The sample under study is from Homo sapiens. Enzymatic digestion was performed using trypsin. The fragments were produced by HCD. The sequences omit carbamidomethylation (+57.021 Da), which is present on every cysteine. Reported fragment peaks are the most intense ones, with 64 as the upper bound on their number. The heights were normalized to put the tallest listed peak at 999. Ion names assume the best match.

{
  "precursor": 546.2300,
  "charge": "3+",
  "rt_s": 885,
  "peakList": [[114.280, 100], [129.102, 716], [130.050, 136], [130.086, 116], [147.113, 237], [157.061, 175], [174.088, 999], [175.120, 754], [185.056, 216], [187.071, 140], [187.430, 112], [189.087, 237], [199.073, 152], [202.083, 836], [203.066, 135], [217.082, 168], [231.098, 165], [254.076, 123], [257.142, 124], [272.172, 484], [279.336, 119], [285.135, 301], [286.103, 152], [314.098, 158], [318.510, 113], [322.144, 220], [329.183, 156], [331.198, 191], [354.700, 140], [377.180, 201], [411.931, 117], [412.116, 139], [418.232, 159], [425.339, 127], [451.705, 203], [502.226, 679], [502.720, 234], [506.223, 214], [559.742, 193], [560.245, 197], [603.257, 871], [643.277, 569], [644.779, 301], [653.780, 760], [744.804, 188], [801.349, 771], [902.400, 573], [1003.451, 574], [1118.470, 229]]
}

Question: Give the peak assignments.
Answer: y1 175.120, y3 377.180, y4 506.223, y5 643.277, y5^2 322.144, y7 801.349, y8 902.400, y8^2 451.705, y9 1003.451, y9^2 502.226, y10 1118.470, y10^2 559.742, y11^2 603.257, y12^2 653.780, b2 202.083, y12-H2O^2 644.779, b2-NH3 185.056, b3-NH3 314.098, a2 174.088, internal TS 189.087, internal SE-H2O 199.073, internal SD 203.066, internal SE 217.082, internal ET 231.098, y10^2 13C 560.245

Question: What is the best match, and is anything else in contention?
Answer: NSETSDTTGTHESDR
Chance of being right: 0.99

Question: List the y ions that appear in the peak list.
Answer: y1, y3, y4, y5, y7, y8, y9, y10, y11 and y12.

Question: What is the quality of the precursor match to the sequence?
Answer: The theoretical m/z is 546.2276, which gives an error of +4.5 ppm.

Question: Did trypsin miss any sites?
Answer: Zero missed sites.

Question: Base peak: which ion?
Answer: What appears at m/z 174.088 is a2, namely the first 2 residues (NS), charge 1+, minus CO.